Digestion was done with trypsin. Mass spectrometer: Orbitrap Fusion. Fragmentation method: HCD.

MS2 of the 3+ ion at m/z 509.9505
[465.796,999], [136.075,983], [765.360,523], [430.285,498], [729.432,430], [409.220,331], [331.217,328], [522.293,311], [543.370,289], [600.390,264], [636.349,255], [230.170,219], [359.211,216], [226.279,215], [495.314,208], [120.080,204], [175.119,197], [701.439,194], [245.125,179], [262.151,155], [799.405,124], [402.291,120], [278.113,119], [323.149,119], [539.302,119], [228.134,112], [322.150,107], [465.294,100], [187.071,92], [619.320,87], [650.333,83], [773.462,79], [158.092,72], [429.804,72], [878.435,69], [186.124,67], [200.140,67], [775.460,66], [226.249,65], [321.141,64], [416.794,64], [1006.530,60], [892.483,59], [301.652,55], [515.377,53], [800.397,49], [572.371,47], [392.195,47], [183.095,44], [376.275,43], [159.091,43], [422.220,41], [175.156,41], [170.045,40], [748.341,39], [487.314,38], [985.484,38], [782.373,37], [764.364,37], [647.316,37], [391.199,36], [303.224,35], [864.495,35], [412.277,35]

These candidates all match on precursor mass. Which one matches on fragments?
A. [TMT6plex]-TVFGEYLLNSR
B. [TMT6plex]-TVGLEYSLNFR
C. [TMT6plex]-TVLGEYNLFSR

C.

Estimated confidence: 0.99
Matched peaks:
m/z 175.119: y1
m/z 262.151: y2
m/z 409.220: y3
m/z 636.349: y5
m/z 799.405: y6
m/z 331.217: b1
m/z 430.285: b2
m/z 543.370: b3
m/z 600.390: b4
m/z 729.432: b5
m/z 1006.530: b7
m/z 158.092: y1-NH3
m/z 245.125: y2-NH3
m/z 392.195: y3-NH3
m/z 619.320: y5-NH3
m/z 391.199: y6-H2O++
m/z 412.277: b2-H2O
m/z 303.224: a1
m/z 402.291: a2
m/z 515.377: a3
m/z 701.439: a5
m/z 187.071: internal GE
m/z 200.140: internal NL-CO
m/z 228.134: internal NL
m/z 278.113: internal YN
m/z 120.080: imm(F)
m/z 136.075: imm(Y)
m/z 230.170: intact tag